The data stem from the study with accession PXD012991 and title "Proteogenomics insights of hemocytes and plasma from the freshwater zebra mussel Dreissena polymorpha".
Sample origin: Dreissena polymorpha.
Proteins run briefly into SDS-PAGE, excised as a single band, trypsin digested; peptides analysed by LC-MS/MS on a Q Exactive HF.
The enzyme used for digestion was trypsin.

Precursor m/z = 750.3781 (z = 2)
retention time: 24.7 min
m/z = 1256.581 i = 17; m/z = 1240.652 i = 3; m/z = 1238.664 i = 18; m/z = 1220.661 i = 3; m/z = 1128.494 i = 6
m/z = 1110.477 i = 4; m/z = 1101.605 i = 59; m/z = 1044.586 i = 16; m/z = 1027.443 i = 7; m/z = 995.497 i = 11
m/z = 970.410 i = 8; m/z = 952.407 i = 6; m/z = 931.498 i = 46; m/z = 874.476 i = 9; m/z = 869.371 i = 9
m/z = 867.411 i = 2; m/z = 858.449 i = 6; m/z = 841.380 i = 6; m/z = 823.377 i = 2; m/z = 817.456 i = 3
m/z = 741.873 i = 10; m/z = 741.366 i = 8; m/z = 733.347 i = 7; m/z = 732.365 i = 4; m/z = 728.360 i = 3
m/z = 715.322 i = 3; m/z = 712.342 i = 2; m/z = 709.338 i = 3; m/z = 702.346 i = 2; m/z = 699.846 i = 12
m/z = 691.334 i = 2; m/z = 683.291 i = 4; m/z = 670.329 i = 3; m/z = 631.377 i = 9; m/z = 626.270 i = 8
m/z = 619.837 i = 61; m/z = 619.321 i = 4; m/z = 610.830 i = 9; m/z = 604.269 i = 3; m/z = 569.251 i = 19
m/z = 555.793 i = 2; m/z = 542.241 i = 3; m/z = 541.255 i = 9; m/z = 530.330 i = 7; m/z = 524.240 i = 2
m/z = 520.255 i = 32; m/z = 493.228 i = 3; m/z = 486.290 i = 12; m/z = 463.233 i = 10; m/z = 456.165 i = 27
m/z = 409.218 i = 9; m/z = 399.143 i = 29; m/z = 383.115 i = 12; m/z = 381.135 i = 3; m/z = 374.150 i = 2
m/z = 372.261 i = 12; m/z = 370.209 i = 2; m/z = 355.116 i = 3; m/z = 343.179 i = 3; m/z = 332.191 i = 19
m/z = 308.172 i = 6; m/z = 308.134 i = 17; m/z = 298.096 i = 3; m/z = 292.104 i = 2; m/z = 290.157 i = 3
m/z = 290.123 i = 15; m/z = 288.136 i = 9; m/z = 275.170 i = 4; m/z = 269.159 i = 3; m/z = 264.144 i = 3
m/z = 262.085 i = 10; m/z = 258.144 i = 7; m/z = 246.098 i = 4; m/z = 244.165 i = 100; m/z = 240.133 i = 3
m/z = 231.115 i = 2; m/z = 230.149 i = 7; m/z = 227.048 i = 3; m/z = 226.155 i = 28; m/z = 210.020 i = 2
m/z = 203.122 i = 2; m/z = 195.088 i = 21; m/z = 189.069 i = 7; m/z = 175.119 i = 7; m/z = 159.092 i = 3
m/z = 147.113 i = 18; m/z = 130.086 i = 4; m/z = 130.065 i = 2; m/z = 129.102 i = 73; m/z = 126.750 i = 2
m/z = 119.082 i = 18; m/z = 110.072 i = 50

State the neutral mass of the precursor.
1498.742 Da, i.e. (m/z − 1.00728) × 2.

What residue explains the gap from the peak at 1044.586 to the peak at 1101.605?
The step is 57.019; glycine (G) has residue mass 57.021 and matches it.

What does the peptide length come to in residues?
Number of residues: 14.

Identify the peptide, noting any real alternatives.
1. TC[Carbamidomethyl]HGLGGWTGTKPK (near certain)

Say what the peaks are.
147.113 y1
244.165 y2
372.261 y3
530.330 y5
631.377 y6
817.456 y7
874.476 y8
931.498 y9
1044.586 y10
1101.605 y11
1238.664 y12
619.837 y12^2+
699.846 y13^2+
262.085 b2
399.143 b3
456.165 b4
569.251 b5
626.270 b6
683.291 b7
869.371 b8
970.410 b9
1027.443 b10
1128.494 b11
1256.581 b12
129.102 y1-H2O
130.086 y1-NH3
226.155 y2-H2O
1220.661 y12-H2O
610.830 y12-H2O^2+
691.334 y13-NH3^2+
381.135 b3-H2O
952.407 b9-H2O
1110.477 b11-H2O
541.255 a5
841.380 a8
741.366 p-H2O^2+
195.088 internal HG
230.149 internal TK
288.136 internal WT
298.096 internal C[Carbamidomethyl]H
308.172 internal HGL
355.116 internal C[Carbamidomethyl]HG
110.072 Imm-H
159.092 Imm-W
741.873 p-H2O^2+ M+1

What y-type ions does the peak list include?
y1, y2, y3, y5, y6, y7, y8, y9, y10, y11, y12 and y13.

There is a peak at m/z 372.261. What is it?
The peak at m/z 372.261 is assigned to y3, which represents the last 3 residues (KPK), charge 1+.